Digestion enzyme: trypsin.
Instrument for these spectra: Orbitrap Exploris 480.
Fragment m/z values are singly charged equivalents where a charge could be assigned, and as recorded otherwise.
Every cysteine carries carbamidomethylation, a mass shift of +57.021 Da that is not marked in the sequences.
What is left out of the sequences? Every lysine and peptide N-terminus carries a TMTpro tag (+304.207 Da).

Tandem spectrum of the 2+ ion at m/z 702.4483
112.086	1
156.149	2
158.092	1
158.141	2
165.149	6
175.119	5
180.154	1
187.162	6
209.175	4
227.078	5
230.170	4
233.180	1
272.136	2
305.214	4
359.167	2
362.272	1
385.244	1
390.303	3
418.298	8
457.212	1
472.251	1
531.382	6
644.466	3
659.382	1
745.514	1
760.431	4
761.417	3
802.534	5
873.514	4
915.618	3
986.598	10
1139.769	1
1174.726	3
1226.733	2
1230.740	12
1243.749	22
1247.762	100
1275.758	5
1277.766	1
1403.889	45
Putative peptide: ILITGLLSNR (prob. 0.99)
Modifications: only the fixed ones
Monoisotopic mass: 1402.8832 Da
Cleavages seen: 7 of 9
Neutral mass: 1402.882 Da
Order not fixed by the main ion series: L7-N9
Peak assignments: 175.119: y1; 659.382: y6; 760.431: y7; 873.514: y8; 986.598: y9; 418.298: b1; 531.382: b2; 644.466: b3; 745.514: b4; 802.534: b5; 915.618: b6; 158.092: y1-17; 272.136: y2-17; 359.167: y3-17; 472.251: y4-17; 390.303: a1; 1403.889: prec; 385.244: internal LITG; 112.086: immonium R-17; 305.214: cleaved tag